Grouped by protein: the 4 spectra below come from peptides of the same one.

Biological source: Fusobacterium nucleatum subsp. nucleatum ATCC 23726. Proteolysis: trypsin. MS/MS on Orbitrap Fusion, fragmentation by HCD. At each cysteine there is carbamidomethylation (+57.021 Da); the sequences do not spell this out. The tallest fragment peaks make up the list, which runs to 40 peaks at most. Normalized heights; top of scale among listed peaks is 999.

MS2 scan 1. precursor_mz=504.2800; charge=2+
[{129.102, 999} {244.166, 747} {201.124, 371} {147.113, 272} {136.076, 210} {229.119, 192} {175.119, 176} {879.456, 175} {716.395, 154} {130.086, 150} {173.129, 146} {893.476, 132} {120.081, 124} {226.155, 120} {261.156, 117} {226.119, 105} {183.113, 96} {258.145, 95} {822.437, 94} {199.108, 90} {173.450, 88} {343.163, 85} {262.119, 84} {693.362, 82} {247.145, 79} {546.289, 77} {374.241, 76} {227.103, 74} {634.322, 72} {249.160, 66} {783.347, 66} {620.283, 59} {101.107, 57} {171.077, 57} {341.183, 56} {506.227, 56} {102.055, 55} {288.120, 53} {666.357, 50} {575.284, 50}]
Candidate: KYGLGDLNK
Confidence in the match: near certain
Annotation: 101.107: a1, 129.102: y1-H2O, 130.086: y1-NH3, 136.076: Y immonium, 147.113: y1, 261.156: y2, 343.163: internal DLN, 374.241: y3, 546.289: y5, 634.322: b6, 716.395: y7, 879.456: y8

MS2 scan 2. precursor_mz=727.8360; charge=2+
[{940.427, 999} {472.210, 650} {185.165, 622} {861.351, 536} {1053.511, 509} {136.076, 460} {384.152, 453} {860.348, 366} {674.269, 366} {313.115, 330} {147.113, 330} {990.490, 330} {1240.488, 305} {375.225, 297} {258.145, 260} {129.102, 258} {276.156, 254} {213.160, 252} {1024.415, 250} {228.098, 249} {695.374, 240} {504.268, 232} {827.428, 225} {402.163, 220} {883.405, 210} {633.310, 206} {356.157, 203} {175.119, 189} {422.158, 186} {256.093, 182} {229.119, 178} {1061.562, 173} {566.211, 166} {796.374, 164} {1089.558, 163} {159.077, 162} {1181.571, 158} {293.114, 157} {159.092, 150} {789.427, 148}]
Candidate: DGTGALGSYEEVEK
Confidence in the match: near certain
Annotation: 129.102: y1-H2O, 136.076: Y immonium, 147.113: y1, 159.077: internal GT, 229.119: internal EV, 256.093: b3-H2O, 258.145: y2-H2O, 276.156: y2, 293.114: internal YE, 313.115: b4-H2O, 375.225: y3, 384.152: b5-H2O, 402.163: b5, 422.158: internal YEE, 504.268: y4, 633.310: y5, 796.374: y6, 883.405: y7, 940.427: y8, 1053.511: y9, 1181.571: y11

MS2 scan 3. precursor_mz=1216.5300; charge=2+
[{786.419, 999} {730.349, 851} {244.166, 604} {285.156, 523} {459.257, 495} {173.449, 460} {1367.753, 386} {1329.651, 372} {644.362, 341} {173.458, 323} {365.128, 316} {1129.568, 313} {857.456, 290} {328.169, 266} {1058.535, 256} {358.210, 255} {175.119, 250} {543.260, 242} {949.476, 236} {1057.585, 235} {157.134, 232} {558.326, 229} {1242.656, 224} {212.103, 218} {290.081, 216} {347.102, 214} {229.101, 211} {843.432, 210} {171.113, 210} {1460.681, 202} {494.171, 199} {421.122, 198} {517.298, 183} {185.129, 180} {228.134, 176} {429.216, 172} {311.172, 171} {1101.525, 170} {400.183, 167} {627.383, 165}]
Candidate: AIFGCEMYMIDDEAPMVTNPK
Confidence in the match: very likely
Annotation: 157.134: a2, 185.129: b2, 244.166: y2, 328.169: internal PMV, 347.102: internal GCE, 358.210: y3, 365.128: internal FGC, 421.122: internal CEM, 429.216: internal PMVT, 459.257: y4, 494.171: internal FGCE, 543.260: internal PMVTN, 558.326: y5, 786.419: y7, 857.456: y8, 1101.525: y10, 1460.681: y13

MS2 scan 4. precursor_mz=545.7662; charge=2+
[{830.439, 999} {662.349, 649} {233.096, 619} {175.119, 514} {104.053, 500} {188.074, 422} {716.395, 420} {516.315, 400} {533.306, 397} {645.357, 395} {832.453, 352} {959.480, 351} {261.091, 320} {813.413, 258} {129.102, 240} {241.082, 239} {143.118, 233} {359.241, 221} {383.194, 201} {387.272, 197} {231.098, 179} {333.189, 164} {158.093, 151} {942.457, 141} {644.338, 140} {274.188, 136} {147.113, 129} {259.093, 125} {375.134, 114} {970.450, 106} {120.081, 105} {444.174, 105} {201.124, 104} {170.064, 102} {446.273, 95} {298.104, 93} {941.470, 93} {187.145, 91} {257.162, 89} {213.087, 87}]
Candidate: MENAEEIVR
Confidence in the match: near certain
Annotation: 104.053: M immonium, 158.093: y1-NH3, 175.119: y1, 233.096: a2, 257.162: y2-NH3, 261.091: b2, 274.188: y2, 375.134: b3, 387.272: y3, 444.174: internal ENAE, 516.315: y4, 645.357: y5, 716.395: y6, 813.413: y7-NH3, 830.439: y7, 941.470: y8-H2O, 942.457: y8-NH3, 959.480: y8
Probable co-eluting peptide: EEGIESISAR (2+), giving 259.093: b2, 333.189: y3, 446.273: y4, 533.306: y5, 662.349: y6, 832.453: y8

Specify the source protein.
DNA polymerase III PolC-type (polC, D5RFY0).

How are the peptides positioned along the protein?
AIFGCEMYMIDDEAPMVTNPK (398-418), KYGLGDLNK (552-560), DGTGALGSYEEVEK (714-727), MENAEEIVR (833-841).

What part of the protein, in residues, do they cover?
The sequence coverage is 53 of 1454 residues, equal to 4%.